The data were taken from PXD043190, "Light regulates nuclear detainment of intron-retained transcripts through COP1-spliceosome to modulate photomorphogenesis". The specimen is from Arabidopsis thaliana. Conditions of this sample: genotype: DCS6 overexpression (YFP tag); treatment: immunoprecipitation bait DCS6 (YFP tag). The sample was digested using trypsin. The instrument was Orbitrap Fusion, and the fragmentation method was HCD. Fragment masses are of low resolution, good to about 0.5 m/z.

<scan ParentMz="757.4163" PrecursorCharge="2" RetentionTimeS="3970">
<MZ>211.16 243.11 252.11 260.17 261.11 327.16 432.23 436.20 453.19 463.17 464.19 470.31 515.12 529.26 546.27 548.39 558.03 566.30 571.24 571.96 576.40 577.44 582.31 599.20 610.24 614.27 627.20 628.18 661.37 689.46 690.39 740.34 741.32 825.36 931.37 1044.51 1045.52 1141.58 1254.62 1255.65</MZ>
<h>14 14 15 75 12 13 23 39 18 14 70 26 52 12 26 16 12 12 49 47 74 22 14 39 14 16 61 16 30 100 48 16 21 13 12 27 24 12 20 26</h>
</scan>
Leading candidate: IPEVHIPEEPILQ
Reliability: tentative
Runners-up: IPEVHIPEEPLLQ (tentative)
Leucine and isoleucine cannot be told apart here.
Peak assignments under the best match: 211.16 is b2, 243.11 is y2-NH3, 260.17 is y2, 453.19 is y4-NH3, 470.31 is y4, 529.26 is y9-H2O++, 548.39 is a5, 571.24 is b10++, 576.40 is b5, 577.44 is b5 isotope, 582.31 is y5-NH3, 599.20 is y5, 661.37 is a6, 689.46 is b6, 690.39 is b6 isotope, 825.36 is y7, 1044.51 is b9, 1141.58 is b10, 1254.62 is b11